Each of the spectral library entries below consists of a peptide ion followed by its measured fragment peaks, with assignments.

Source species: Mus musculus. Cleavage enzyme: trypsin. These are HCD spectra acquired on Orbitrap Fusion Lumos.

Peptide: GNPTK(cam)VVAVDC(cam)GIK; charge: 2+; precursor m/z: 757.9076
127.049 : 1718
129.101 : 2624 y1-H2O
130.085 : 2452 y1-NH3
141.101 : 3866
147.112 : 4616 y1
169.096 : 3594
171.112 : 3687
172.070 : 2498 b2
186.123 : 6064
199.107 : 2441
218.058 : 1684
256.164 : 1857
270.144 : 2077
317.217 : 2535 y3
327.202 : 2976
331.144 : 1424 C(cam)GI internal
333.086 : 1910 DC(cam)G internal
384.225 : 6040 PTK(cam) internal
398.240 : 4356
432.284 : 1462
477.248 : 9039 y4
483.299 : 2593
484.293 : 1394
573.824 : 2283
592.279 : 4365 y5
654.367 : 3051 b6
655.362 : 1757
672.874 : 5442
691.345 : 2963 y6
740.431 : 1371
753.439 : 1504
762.382 : 6526 y7
861.450 : 7931 y8
862.452 : 9999
960.518 : 6167 y9
961.518 : 9683
1145.631 : 1370 y10
1146.630 : 3854
1247.677 : 2148
1344.737 : 1495
Posterior probability: 90%